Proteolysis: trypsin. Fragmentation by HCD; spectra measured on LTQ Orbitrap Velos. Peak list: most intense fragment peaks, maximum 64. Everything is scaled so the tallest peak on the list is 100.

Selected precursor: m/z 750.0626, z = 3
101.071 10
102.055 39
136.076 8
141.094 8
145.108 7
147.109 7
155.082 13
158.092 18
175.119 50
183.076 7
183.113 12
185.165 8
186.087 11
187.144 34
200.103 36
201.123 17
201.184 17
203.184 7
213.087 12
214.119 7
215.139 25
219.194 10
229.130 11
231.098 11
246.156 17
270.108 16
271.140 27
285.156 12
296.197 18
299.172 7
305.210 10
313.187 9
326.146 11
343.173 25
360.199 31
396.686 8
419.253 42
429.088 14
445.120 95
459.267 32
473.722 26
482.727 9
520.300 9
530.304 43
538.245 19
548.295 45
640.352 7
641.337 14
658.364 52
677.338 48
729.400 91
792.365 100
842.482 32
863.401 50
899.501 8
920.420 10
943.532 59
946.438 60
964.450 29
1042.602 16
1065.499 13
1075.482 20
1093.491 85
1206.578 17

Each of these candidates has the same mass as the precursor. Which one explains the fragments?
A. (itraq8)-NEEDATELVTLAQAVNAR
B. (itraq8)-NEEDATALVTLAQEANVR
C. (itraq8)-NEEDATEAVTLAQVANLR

(itraq8)-NEEDATELVTLAQAVNAR, candidate A. Ion matches (b and y): 18 for A, 8 for B and 8 for C.

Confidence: near certain
Peak assignments:
* 175.119 = y1 +R
* 246.156 = y2 +A
* 360.199 = y3 +N
* 459.267 = y4 +V
* 530.304 = y5 +A
* 658.364 = y6 +Q
* 729.400 = y7 +A
* 842.482 = y8 +L
* 943.532 = y9 +T
* 1042.602 = y10 +V
* 419.253 = b1 +(itraq8)-N
* 548.295 = b2 +E
* 677.338 = b3 +E
* 792.365 = b4 +D
* 863.401 = b5 +A
* 964.450 = b6 +T
* 1093.491 = b7 +E
* 1206.578 = b8 +L
* 158.092 = y1-NH3
* 229.130 = y2-NH3
* 343.173 = y3-NH3
* 641.337 = y6-NH3
* 946.438 = b6-H2O
* 1075.482 = b7-H2O
* 520.300 = a2
* 1065.499 = a7
* 183.113 = internal VT-H2O
* 186.087 = internal NA
* 187.144 = internal TL-CO
* 200.103 = internal AQ
* 201.123 = internal VT
* 213.087 = internal TE-H2O
* 214.119 = internal VN
* 215.139 = internal TL
* 231.098 = internal TE
* 271.140 = internal AQA
* 285.156 = internal AVN
* 299.172 = internal QAV
* 313.187 = internal LAQ
* 101.071 = imm. Q
* 102.055 = imm. E
* 305.210 = intact tag